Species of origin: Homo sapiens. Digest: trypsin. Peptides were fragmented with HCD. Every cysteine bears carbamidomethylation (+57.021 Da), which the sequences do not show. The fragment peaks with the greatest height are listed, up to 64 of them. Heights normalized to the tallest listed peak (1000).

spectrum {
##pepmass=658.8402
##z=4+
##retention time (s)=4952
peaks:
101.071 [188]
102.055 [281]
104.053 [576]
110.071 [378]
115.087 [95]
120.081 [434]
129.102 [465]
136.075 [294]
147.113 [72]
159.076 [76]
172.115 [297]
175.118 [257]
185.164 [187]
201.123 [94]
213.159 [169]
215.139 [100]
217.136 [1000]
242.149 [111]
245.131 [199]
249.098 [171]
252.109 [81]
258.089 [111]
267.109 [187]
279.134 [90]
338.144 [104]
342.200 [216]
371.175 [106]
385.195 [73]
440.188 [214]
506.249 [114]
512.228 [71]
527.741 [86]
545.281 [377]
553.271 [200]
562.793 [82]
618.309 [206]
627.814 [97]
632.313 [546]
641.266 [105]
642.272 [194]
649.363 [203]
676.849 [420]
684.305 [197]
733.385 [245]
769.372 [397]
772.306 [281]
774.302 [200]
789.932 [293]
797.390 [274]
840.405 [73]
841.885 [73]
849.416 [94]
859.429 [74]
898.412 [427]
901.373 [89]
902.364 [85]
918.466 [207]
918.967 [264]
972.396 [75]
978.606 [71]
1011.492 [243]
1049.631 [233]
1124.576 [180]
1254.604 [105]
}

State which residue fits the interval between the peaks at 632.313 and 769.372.
The residue mass of histidine (H) is 137.059, which matches the gap of 137.059.

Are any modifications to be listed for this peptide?
None.

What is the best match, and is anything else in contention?
MLSTHNLPCLLVELLEHSPWSR
Confidence: high, 99%

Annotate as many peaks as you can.
102.055 imm(E)
104.053 imm(M)
110.071 imm(H)
175.118 y1
185.164 internal LV-CO
201.123 internal LS
213.159 internal LV
217.136 a2
245.131 b2
249.098 internal EH-H2O
252.109 internal HN
258.089 internal PC
267.109 internal EH
342.200 internal LVE
371.175 internal LPC
385.195 y6^2+
440.188 internal STHN
506.249 y8^2+
527.741 b9^2+
545.281 y4
562.793 y9^2+
618.309 y10-H2O^2+
632.313 y5
676.849 y11^2+
684.305 b6
733.385 y12^2+
769.372 y6
789.932 y13^2+
797.390 b7
898.412 y7
918.466 y15^2+
918.967 y15^2+ isotope
1011.492 y8
1124.576 y9

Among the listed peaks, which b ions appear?
b2, b6, b7 and b9.

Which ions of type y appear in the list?
y1, y4, y5, y6, y7, y8, y9, y11, y12, y13 and y15.

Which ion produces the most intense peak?
m/z 217.136: a2, the first 2 residues (ML), charge 1+, minus CO.